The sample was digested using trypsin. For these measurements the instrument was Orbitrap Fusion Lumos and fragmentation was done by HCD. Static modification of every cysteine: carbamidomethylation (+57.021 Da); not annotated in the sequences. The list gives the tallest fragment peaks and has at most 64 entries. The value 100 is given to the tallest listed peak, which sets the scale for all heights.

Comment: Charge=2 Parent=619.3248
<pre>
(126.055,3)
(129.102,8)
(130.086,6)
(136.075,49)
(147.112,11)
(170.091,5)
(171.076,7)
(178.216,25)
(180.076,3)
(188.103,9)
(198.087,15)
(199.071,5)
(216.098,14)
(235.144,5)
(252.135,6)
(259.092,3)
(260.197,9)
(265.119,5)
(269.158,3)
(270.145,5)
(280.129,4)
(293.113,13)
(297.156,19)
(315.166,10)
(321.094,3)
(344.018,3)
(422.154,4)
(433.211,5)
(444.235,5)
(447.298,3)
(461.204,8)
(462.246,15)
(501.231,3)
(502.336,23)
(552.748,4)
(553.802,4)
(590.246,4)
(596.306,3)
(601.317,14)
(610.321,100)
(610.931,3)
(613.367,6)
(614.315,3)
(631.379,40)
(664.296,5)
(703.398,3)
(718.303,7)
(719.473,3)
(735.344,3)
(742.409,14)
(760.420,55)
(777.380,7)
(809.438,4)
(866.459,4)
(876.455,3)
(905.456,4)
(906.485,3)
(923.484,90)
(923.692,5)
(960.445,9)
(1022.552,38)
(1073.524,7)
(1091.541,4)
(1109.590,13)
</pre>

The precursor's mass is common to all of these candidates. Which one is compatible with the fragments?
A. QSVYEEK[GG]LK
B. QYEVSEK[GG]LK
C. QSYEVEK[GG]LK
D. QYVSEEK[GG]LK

Answer: A
Tally of matched b and y ions: 12 for A, 6 for B, 8 for C and 7 for D.

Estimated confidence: almost certain
Peak identities: 129.102 is y1-H2O; 130.086 is y1-NH3; 136.075 is Y immonium; 147.112 is y1; 188.103 is a2; 198.087 is b2-H2O; 199.071 is b2-NH3; 216.098 is b2; 259.092 is int(EE); 260.197 is y2; 265.119 is int(YE-CO); 293.113 is int(YE); 297.156 is b3-H2O; 315.166 is b3; 422.154 is int(YEE); 461.204 is b4-NH3; 462.246 is y6++; 501.231 is int(EEK[GG]); 502.336 is y3; 590.246 is b5-NH3; 610.321 is precursor-H2O++; 613.367 is y4-H2O; 614.315 is int(EEK[GG]L); 631.379 is y4; 664.296 is int(YEEK[GG]); 718.303 is b6-H2O; 742.409 is y5-H2O; 760.420 is y5; 923.484 is y6; 960.445 is b7-H2O; 1022.552 is y7; 1073.524 is b8-H2O; 1091.541 is b8; 1109.590 is y8